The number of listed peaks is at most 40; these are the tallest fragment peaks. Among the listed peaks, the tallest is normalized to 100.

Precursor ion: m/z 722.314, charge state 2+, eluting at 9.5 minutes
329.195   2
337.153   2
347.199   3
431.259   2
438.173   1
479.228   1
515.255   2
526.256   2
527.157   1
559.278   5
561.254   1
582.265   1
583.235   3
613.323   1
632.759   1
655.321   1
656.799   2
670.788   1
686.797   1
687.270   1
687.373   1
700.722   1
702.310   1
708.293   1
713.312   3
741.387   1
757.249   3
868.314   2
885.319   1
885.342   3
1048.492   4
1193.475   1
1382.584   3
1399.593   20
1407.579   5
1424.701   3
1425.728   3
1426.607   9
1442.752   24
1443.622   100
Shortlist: {"MFDPNQKPDTAR plus an aluminium ion in place of three protons (+23.958 Da), site not determined": 0.40}
Observed mass: 1442.613 Da
Fragment annotation:
precursor+ 1443.622
y5+ 559.278
b6+ 757.249
precursor-H2O++ 713.312
y3+ 347.199
b7+ 885.342
b7-NH3+ 868.314
y6+ 687.373

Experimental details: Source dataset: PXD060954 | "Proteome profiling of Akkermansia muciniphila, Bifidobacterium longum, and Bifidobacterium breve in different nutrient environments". In terms of species, the sample is from Akkermansia muciniphila ATCC BAA-835. Conditions of this sample: strain: ATCC BAA-835; treatment: monoculture; medium: BHI base medium; material: cell pellet; time: 24 h. The protein sample was treated with trypsin for digestion. Spectra were acquired on timsTOF Pro.